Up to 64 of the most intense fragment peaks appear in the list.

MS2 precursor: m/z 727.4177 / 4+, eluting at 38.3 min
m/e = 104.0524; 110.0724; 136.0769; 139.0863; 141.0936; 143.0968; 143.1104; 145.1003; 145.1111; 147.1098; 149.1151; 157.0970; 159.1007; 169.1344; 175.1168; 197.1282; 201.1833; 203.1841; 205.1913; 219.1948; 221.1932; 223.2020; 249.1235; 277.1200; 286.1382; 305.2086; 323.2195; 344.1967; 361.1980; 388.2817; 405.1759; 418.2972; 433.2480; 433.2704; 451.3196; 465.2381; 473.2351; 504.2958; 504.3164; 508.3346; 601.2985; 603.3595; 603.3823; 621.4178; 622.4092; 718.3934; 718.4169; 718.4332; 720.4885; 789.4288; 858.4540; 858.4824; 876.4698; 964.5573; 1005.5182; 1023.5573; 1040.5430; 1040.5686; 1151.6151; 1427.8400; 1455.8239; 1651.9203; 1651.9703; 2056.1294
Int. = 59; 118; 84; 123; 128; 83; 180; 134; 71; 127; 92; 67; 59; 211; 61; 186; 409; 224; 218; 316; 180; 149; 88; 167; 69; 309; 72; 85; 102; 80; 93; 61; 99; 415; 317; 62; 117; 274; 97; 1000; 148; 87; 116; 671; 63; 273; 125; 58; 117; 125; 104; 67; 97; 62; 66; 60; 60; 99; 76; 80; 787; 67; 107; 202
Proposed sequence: (+304.21)-QAVDASFK(+304.21)PVFEQMVLGK(+304.21)
Chance of being right: 0.99
Modified residues: an iTRAQ 8-plex tag on the N-terminus, an iTRAQ 8-plex tag on K8 and an iTRAQ 8-plex tag on K18 | Elemental formula: C112[13C]21H216N31[15N]3O35S | Monoisotopic mass: 2905.6504 Da | Precursor mass error: -3.0 ppm | Intensity explained: 56% | Bond coverage: 15 of 17 | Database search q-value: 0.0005 | Protein match: Uridine phosphorylase 1 (UPP1, A0ABI7XSI2) | Position in protein: 196-213 | Organism: Felis catus | Observed mass: 2905.642 Da | Order not shown by the fragments: P9-V10, F11-E12
Fragment matches: immonium M 104.0524, internal PV-CO 169.1344, internal PV 197.1282, internal FE-CO 249.1235, internal FE 277.1200, internal AVD 286.1382, internal PVF 344.1967, internal FEQ 405.1759, b1 433.2704, y1 451.3196, internal PVFE 473.2351, b2 504.3164, y2 508.3346, internal PVFEQ 601.2985, b3 603.3823, y3 621.4178, b4 718.3934, y4 720.4885, b5 789.4288, b6-H2O 858.4540, b6 876.4698, b12++ 964.5573, b7-H2O 1005.5182, b7 1023.5573, a8 1427.8400, b8 1455.8239, b10 1651.9703, b13 2056.1294

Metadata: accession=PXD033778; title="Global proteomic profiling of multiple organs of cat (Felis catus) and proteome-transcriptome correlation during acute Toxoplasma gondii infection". The origin of the sample is Felis catus. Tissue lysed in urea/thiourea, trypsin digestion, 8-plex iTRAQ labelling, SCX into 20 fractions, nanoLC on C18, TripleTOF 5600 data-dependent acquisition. Sample conditions: time: 7 days post-infection. The digesting enzyme was trypsin. Spectra were acquired on TripleTOF 5600.